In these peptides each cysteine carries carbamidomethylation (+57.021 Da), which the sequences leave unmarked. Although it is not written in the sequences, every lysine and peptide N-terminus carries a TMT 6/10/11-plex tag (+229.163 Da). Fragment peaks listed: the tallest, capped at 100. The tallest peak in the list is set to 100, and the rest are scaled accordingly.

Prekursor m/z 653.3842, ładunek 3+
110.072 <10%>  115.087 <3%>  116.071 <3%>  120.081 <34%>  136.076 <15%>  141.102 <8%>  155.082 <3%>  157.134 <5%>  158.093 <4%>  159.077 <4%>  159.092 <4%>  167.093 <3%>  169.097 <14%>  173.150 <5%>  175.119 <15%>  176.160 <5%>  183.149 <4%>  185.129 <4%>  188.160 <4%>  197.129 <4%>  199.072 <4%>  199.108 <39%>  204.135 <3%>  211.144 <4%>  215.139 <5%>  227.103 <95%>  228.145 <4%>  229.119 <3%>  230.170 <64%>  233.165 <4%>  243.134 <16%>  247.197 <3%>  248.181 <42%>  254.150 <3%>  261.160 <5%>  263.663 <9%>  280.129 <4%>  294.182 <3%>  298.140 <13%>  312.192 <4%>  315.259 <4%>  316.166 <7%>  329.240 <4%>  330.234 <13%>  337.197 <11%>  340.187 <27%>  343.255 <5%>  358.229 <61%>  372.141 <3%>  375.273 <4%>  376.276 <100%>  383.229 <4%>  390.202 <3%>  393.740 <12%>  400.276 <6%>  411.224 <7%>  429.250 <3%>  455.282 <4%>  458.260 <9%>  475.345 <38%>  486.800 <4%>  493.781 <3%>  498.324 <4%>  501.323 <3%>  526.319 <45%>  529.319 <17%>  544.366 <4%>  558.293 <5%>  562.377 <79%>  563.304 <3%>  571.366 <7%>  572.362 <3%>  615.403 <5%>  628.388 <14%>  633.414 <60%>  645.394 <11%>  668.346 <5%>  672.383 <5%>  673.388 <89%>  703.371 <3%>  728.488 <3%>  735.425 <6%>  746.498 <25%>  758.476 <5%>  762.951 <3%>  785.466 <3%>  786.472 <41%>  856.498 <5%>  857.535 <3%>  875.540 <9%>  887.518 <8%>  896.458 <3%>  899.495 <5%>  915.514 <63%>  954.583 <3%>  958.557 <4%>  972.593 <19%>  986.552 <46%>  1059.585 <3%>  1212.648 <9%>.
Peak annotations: 376.276 y1 +K; 475.345 y2 +V; 562.377 y3 +S; 633.414 y4 +A; 746.498 y5 +L; 875.540 y6 +E; 972.593 y7 +P; 486.800 y7++; 358.229 b1 +Q; 455.282 b2 +P; 526.319 b3 +A; 673.388 b4 +F; 786.472 b5 +L; 915.514 b6 +E; 986.552 b7 +A; 1212.648 b9 +PE; 544.366 y3-H2O; 615.403 y4-H2O; 728.488 y5-H2O; 857.535 y6-H2O; 954.583 y7-H2O; 330.234 a1; 498.324 a3; 645.394 a4; 758.476 a5; 887.518 a6; 958.557 a7; 141.102 internal PA-CO; 157.134 internal LA-CO; 159.077 internal AS; 169.097 internal PA; 185.129 internal LA; 199.108 internal PE-CO; 215.139 internal LE-CO; 227.103 internal PE; 233.165 internal FL-CO; 243.134 internal LE; 261.160 internal FL; 280.129 internal EAP-H2O; 298.140 internal EAP; 316.166 internal PAF; 340.187 internal PEL; 390.202 internal FLE; 411.224 internal LEAP; 429.250 internal PAFL; 558.293 internal PAFLE; 120.081 imm. F; 230.170 whole tag
Candidate sequences:
1. QPAFLEAPELASVK, probability 99%
Modified residues: only the fixed ones
Chemical formula: C85[13C]8H150N18[15N]2O25
Monoisotopic mass: 1957.1290 Da
Precursor error: +0.9 ppm
Matched intensity: 78%
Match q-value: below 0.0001
Species: Synechococcus elongatus
Observed mass: 1957.131 Da
Order not shown by the fragments: none

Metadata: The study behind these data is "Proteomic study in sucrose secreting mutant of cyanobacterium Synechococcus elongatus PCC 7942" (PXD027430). The biological material was derived from Synechococcus elongatus PCC 7942 = FACHB-805. Conditions of this sample: strain: PCC 7942. Protease used: trypsin. The data come from Q Exactive HF.